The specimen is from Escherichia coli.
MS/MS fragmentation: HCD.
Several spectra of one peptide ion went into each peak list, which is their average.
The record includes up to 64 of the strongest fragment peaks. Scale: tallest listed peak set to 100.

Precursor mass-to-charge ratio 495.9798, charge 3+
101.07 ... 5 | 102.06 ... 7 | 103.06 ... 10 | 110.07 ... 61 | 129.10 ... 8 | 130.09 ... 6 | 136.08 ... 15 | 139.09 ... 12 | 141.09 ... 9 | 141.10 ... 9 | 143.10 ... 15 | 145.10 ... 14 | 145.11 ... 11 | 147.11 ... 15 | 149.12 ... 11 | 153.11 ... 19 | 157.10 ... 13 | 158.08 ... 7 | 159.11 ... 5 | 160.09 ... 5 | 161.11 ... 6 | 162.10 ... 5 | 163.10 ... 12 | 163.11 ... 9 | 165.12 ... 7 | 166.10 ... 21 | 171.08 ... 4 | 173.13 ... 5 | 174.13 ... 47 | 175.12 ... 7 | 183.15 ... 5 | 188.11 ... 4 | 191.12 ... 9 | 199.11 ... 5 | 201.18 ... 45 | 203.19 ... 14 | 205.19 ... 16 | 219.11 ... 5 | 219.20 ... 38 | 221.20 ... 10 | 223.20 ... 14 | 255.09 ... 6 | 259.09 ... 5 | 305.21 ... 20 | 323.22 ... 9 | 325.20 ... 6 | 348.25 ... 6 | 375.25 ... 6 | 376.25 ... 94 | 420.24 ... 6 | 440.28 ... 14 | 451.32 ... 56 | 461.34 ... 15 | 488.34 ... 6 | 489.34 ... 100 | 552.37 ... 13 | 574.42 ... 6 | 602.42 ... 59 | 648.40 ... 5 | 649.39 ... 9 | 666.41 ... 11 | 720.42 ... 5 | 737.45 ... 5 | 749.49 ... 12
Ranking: {"[iTRAQ8plex]-AIIFANTK[iTRAQ8plex]": "99%"}
PTMs: an iTRAQ 8-plex tag on the N-terminus and an iTRAQ 8-plex tag on K8
Calculated mass: 1484.9176 Da
Matched intensity: 41%
Residues the ladder does not order: none
Marked peaks: whole tag (305.21) | y3-NH3++ (325.20) | a1 (348.25) | b1 (376.25) | y1 (451.32) | a2 (461.34) | b2 (489.34) | y2 (552.37) | a3 (574.42) | b3 (602.42) | y3-H2O (648.40) | y3-NH3 (649.39) | y3 (666.41) | y4-NH3 (720.42) | y4 (737.45) | b4 (749.49)